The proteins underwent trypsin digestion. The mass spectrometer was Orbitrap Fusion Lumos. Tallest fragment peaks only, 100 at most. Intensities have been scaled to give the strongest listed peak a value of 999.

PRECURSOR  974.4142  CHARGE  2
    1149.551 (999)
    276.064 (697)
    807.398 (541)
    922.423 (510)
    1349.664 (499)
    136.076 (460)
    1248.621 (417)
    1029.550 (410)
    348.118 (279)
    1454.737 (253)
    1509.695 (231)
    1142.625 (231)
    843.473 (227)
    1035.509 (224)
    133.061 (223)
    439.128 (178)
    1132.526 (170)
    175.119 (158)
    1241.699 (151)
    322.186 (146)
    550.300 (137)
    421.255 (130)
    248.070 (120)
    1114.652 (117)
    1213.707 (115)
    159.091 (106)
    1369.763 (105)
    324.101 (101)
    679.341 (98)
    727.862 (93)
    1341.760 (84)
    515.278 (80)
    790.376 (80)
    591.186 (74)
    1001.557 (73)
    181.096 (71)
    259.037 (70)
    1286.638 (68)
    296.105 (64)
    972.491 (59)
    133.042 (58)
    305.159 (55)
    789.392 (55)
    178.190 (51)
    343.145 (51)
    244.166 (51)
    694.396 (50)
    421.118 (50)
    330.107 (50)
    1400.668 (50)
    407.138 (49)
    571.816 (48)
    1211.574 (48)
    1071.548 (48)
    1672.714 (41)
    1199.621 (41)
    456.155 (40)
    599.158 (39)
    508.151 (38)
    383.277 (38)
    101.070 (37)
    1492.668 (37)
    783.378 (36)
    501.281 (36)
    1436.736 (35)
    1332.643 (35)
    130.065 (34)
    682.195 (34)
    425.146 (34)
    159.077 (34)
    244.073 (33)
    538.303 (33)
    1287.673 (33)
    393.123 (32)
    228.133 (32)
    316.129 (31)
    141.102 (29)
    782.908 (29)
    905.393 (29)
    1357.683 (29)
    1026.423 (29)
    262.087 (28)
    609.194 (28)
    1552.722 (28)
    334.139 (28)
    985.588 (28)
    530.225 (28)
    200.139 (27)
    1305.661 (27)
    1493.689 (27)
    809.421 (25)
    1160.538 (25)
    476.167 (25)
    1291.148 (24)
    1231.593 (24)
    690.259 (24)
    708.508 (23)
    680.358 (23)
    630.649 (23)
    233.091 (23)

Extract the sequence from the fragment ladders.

The precursor has m/z 974.4142 and charge 2+, which gives a neutral mass of 1946.814 Da.

The y series is read from the C-terminus and starts from water plus a proton (19.018):
y1 175.119: +156.101 = R
y2 322.186: +147.067 = F
y3 421.255: +99.069 = V
y4 550.300: +129.045 = E
y5 679.341: +129.041 = E
y6 807.398: +128.057 = Q
y7 922.423: +115.025 = D
y8 1035.509: +113.086 = L/I
y9 1149.551: +114.042 = N
y10 1248.621: +99.070 = V
y11 1349.664: +101.043 = T
y12 1509.695: +160.031 = C(+57.02)
Beyond the last y ion, up to the whole peptide (MH+): 438.13 = an unresolved gap

From the N-terminus, the b series, with one proton (1.007) as its origin:
b2 276.064: +275.057 = a gap consistent with C(+57.02) + D
b3 439.128: +163.064 = Y
b4 599.158: +160.030 = C(+57.02)

Sequence with mass gaps: <275.057>YC[Carbamidomethyl]TVNLDQEEVFR. L is written for L/I.

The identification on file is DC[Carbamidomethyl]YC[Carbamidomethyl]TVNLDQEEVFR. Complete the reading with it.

DC[Carbamidomethyl] weighs 275.058, for the gap of 275.057.
Peptide mass: 1946.814 Da (calculated).

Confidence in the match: 0.99
Ions assigned: y9+ = 1149.551; b2+ = 276.064; y6+ = 807.398; y7+ = 922.423; y11+ = 1349.664; Y immonium = 136.076; y10+ = 1248.621; y12+ = 1509.695; y8+ = 1035.509; b3+ = 439.128; y9-NH3+ = 1132.526; y1+ = 175.119; y2+ = 322.186; y4+ = 550.300; y3+ = 421.255; a2+ = 248.070; C[Carbamidomethyl]Y internal = 324.101; y5+ = 679.341; y6-NH3+ = 790.376; C[Carbamidomethyl]Y-CO internal = 296.105; C(cam) immonium = 133.042; y2-NH3+ = 305.159; y6-H2O+ = 789.392; b3-H2O+ = 421.118; YC[Carbamidomethyl]T-H2O internal = 407.138; b4+ = 599.158; Q immonium = 101.070; y12-NH3+ = 1492.668; y11-NH3+ = 1332.643; b5-H2O+ = 682.195; YC[Carbamidomethyl]T internal = 425.146; C[Carbamidomethyl]T-H2O internal = 244.073; NL internal = 228.133; y7-NH3+ = 905.393; C[Carbamidomethyl]T internal = 262.087; NL-CO internal = 200.139; y10-NH3+ = 1231.593